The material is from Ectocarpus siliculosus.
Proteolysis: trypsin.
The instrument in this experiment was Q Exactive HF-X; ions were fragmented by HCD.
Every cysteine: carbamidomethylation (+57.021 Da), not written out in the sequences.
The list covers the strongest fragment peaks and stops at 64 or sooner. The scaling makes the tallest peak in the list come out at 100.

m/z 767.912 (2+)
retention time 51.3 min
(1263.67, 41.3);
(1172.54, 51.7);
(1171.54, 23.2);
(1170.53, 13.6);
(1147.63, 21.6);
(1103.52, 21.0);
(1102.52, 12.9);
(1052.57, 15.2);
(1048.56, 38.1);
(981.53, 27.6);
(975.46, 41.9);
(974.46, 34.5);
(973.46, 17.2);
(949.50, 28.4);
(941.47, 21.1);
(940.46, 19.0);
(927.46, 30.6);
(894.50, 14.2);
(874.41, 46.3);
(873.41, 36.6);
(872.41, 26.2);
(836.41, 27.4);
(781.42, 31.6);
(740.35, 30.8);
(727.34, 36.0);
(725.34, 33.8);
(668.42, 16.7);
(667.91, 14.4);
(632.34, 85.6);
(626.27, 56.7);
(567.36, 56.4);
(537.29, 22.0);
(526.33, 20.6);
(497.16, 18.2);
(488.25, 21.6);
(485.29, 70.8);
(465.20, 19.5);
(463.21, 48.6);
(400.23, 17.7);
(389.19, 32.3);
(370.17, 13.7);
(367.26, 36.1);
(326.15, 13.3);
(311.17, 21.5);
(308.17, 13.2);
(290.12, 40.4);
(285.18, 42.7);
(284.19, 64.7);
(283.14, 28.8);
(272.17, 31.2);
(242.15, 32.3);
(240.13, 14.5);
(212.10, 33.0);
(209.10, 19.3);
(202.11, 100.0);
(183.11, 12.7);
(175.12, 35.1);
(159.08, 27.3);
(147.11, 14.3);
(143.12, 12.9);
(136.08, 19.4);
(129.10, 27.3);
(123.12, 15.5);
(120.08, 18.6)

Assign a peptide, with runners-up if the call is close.
1. SALPNASIMLHQPR (confidence 0.99)

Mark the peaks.
mz,ion
632.34,b12 2+
1263.67,b12
175.12,y1
781.42,y6
272.17,y2
981.53,y8
159.08,b2
537.29,y4
400.23,y3
1052.57,y9
894.50,y7

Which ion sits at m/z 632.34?
The signal at m/z 632.34 is annotated b12 2+: the first 12 residues (SALPNASIMLHQ), charge 2+.

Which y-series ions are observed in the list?
y1, y2, y3, y4, y6, y7, y8 and y9.

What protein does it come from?
ATP-dependent Clp protease proteolytic subunit (CLP, D7G416), residues 215 to 228.

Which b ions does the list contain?
b2 and b12.